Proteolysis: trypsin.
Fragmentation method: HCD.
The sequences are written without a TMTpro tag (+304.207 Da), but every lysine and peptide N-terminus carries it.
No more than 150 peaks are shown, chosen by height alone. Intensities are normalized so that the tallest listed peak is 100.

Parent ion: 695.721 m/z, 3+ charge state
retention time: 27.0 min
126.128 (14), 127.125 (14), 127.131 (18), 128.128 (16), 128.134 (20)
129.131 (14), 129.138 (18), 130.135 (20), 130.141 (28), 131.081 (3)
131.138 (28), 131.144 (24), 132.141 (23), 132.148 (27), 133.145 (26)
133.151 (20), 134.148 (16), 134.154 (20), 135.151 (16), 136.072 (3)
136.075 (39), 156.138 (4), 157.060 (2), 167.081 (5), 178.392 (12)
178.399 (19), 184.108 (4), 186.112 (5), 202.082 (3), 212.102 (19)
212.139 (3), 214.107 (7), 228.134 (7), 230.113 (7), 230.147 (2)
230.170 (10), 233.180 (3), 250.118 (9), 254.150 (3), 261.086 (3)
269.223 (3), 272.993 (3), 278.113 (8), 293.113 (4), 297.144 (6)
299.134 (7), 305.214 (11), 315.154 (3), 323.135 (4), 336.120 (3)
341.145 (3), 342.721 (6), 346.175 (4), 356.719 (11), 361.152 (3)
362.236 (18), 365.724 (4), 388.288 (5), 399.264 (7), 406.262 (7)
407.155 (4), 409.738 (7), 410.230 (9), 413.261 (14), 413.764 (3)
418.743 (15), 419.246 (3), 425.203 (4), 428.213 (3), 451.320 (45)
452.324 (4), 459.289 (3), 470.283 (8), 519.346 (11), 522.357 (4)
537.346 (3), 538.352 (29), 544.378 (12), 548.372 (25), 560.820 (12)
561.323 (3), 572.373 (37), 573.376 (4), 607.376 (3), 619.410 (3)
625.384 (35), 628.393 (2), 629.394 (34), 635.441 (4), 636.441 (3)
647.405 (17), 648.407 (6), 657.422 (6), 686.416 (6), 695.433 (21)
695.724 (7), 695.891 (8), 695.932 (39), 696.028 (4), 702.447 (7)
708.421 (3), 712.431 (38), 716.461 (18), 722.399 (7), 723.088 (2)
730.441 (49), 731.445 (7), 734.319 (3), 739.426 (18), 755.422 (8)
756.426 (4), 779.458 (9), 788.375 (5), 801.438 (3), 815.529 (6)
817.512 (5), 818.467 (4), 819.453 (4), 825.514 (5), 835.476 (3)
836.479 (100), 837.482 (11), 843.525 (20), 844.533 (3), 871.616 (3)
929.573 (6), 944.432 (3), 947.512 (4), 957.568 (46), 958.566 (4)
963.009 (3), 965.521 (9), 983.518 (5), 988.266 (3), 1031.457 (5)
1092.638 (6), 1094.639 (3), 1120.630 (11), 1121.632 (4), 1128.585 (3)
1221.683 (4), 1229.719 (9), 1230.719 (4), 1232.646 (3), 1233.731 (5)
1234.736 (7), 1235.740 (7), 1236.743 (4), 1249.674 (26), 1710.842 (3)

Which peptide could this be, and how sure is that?
GPIGTLNYEPNSSK
Assignment confidence: very strong

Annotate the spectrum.
reporter (126.128), reporter (127.125), reporter (127.131), reporter (128.128), reporter (128.134), reporter (129.131), reporter (129.138), reporter (130.135), reporter (130.141), reporter (131.138), reporter (131.144), reporter (132.141), reporter (132.148), reporter (133.145), reporter (133.151), reporter (134.148), reporter (134.154), reporter (135.151), imm(Y) (136.075), PN-CO internal (184.108), NS internal (202.082), PN internal (212.102), LN internal (228.134), NY-CO internal (250.118), NY internal (278.113), YE internal (293.113), PNS internal (299.134), tag ion (305.214), EPN-H2O internal (323.135), EPN internal (341.145), b1 (362.236), NYE internal (407.155), y5-H2O²⁺ (409.738), y5-NH3²⁺ (410.230), y5²⁺ (418.743), y5²⁺ 13C (419.246), y1 (451.320), y1 13C (452.324), b2 (459.289), y2 (538.352), a3 (544.378), b3 (572.373), b3 13C (573.376), y3-H2O (607.376), y3 (625.384), b4 (629.394), p³⁺ (695.724), a5 (702.447), b5-H2O (712.431), y4-NH3 (722.399), b5 (730.441), b5 13C (731.445), y4 (739.426), a6 (815.529), y5-H2O (818.467), y5-NH3 (819.453), b6-H2O (825.514), y5 (836.479), y5 13C (837.482), b6 (843.525), b6 13C (844.533), a7 (929.573), y6-H2O (947.512), b7 (957.568), b7 13C (958.566), y6 (965.521), a8 (1092.638), b8 (1120.630), b8 13C (1121.632), y7 (1128.585), a9 (1221.683), b9-NH3 (1232.646), b9 (1249.674)

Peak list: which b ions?
b1, b2, b3, b4, b5, b6, b7, b8 and b9.